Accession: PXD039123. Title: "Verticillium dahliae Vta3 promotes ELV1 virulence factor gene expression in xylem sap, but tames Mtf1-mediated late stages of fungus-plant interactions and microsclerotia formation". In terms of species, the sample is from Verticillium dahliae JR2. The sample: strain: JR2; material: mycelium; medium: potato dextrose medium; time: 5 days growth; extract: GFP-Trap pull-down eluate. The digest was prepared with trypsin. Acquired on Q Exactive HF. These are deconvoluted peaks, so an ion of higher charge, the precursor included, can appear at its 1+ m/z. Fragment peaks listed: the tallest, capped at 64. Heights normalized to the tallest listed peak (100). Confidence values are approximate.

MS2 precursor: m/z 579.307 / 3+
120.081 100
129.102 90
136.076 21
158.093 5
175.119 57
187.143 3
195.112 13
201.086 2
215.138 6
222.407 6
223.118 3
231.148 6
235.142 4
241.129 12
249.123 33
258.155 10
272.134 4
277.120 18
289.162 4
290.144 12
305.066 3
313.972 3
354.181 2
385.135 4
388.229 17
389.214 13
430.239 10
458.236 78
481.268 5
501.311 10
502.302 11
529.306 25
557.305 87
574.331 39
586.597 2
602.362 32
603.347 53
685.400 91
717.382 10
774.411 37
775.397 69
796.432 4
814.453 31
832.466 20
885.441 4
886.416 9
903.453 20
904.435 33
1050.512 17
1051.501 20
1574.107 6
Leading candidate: TRAEVKFEGDTLVNR at M+1 (85%); or anything else (15%)
Mods: none | Elemental formula: C74H123N23O25 | Monoisotopic mass: 1733.9060 Da | Matched intensity: 64% | Protein's organism: Aequorea victoria | Order taken from the database: T1-R2, A3-E4
Ion assignments:
- imm. F, 120.081
- y1-NH3+, 158.093
- y1+, 175.119
- int. TL-CO, 187.143
- int. AE, 201.086
- int. TL, 215.138
- b2-NH3+, 241.129
- int. FE-CO, 249.123
- b2+, 258.155
- y2-NH3+, 272.134
- int. FE, 277.120
- y2+, 289.162
- y3+, 388.229
- a4+, 430.239
- b4+, 458.236
- y4+, 501.311
- a5+, 529.306
- b5+, 557.305
- y5+, 602.362
- b6+, 685.400
- y6+, 717.382
- y7+, 774.411
- b7-H2O+, 814.453
- b7+, 832.466
- y8-H2O+, 885.441
- y8-NH3+, 886.416
- y8+, 903.453
- y9+, 1050.512